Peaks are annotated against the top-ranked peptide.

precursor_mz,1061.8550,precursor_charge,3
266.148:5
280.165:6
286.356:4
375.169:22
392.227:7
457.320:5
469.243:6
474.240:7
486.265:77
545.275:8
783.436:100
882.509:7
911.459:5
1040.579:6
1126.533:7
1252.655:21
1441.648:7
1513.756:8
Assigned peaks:
mz,ion
486.265,y5
783.436,y8 +PSL
392.227,y8(2+)
882.509,y9 +V
1040.579,y11 +AS
1252.655,y13 +PD
1513.756,y16 +SSS
375.169,b3 +C[Propionamide]SL
474.240,b4 +V
545.275,b5 +A
469.243,y5-17
Sequence: C[Propionamide]SLVAPVSLSGPSDGSAASSSPDASVPSLPGANK, probability 40%
Precursor neutral mass: 3182.543 Da

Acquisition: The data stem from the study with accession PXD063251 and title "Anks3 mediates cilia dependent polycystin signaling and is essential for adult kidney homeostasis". Sample: Mus musculus. Conditions of this sample: strain: Pkd1 flox/flox; Pax8rtTA; TetOCre; material: primary kidney cell culture; extract: anti-Anks3 immunoprecipitate, 75 kDa gel band. Proteolysis was carried out with trypsin. MS instrument: Q Exactive Plus.